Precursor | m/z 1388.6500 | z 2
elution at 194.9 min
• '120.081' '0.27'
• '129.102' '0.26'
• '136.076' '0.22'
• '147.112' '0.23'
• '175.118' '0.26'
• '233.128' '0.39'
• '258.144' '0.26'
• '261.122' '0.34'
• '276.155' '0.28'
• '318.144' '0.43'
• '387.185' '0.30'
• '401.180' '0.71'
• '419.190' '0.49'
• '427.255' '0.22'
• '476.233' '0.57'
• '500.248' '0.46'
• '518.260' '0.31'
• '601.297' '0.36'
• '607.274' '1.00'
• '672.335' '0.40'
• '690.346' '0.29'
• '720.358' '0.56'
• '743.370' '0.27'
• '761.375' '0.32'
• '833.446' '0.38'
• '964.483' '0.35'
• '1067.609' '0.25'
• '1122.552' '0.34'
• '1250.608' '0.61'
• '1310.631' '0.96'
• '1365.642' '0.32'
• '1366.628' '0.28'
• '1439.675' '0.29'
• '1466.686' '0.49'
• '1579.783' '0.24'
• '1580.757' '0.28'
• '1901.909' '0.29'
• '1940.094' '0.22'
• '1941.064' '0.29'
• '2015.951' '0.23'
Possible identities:
1. PYGTVTAAN(deam)SSFLTDGASAMLIMAEEK [near certain, 98%]
Formula: C120H190N28O43S2 | Share of listed intensity explained: 84% | Bonds covered: 18 of 26 | Protein: Trifunctional enzyme subunit beta, mitochondrial (HADHB, P55084) | Protein positions: 299-325 | Organism: Homo sapiens
Peak annotations:
immonium F: 120.081
y_1-H2O: 129.102
immonium Y: 136.076
y_1: 147.112
a_2: 233.128
y_2-H2O: 258.144
b_2: 261.122
y_2: 276.155
b_3: 318.144
y_3-H2O: 387.185
b_4-H2O: 401.180
b_4: 419.190
y_4: 476.233
b_5-H2O: 500.248
b_5: 518.260
b_6-H2O: 601.297
y_5: 607.274
b_7-H2O: 672.335
b_7: 690.346
y_6: 720.358
b_8-H2O: 743.370
b_8: 761.375
y_7: 833.446
y_8: 964.483
y_10: 1122.552
y_12: 1250.608
b_13: 1310.631
y_13: 1365.642
y_14: 1466.686
y_15: 1579.783
y_19: 2015.951

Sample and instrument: Source organism: Homo sapiens. Recorded for this sample: run type: fraction series; strain: HEK293; material: cells; dose: 250 µg peptide; fraction: 02. Proteolysis: trypsin. Fragmentation by HCD.